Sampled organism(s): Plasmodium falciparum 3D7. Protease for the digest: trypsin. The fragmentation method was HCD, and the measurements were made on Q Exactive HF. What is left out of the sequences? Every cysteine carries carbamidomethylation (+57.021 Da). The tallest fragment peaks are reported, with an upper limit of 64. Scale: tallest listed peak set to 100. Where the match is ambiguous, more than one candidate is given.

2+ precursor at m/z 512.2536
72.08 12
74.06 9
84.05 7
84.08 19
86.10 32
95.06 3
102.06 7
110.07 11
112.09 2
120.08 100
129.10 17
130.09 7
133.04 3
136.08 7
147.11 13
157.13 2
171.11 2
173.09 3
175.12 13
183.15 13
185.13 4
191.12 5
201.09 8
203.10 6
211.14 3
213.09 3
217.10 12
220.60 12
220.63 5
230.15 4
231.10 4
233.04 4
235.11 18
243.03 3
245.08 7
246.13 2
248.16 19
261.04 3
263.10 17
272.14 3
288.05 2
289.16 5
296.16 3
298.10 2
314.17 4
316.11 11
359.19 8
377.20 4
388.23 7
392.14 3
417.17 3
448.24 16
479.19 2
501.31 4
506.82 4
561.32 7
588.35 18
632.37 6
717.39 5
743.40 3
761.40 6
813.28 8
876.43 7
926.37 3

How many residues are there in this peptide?
9 residues.

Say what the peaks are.
immonium T: 74.06
immonium E-H2O: 84.05
immonium K-NH3: 84.08
immonium L/I: 86.10
immonium E: 102.06
immonium F: 120.08
y1-H2O: 129.10
y1-NH3: 130.09
y1: 147.11
AI-CO internal: 157.13
EA-CO internal: 173.09
AI internal: 185.13
EA internal: 201.09
ET-CO internal: 203.10
ET-H2O internal: 213.09
y2-H2O: 230.15
ET internal: 231.10
a2: 235.11
DE internal: 245.08
y2: 248.16
b2: 263.10
EAI-H2O internal: 296.16
EAI internal: 314.17
DEA internal: 316.11
y3-H2O: 359.19
y3: 377.20
b3: 392.14
y4: 448.24
y5: 561.32
y6: 632.37
y7-H2O: 743.40
y7: 761.40
y8: 876.43

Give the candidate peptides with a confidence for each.
FDEAIAETK (99%)

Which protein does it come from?
L-lactate dehydrogenase (PF3D7_1324900, Q76NM3), residues 302 to 310.

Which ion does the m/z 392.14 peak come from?
At m/z 392.14: b3, corresponding to the first 3 residues (FDE), charge 1+.

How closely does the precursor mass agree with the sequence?
The calculated m/z equals 512.2533; accordingly, the error equals +0.6 ppm.

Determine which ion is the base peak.
m/z: 120.08 | Ion: immonium F | Description: the immonium ion of phenylalanine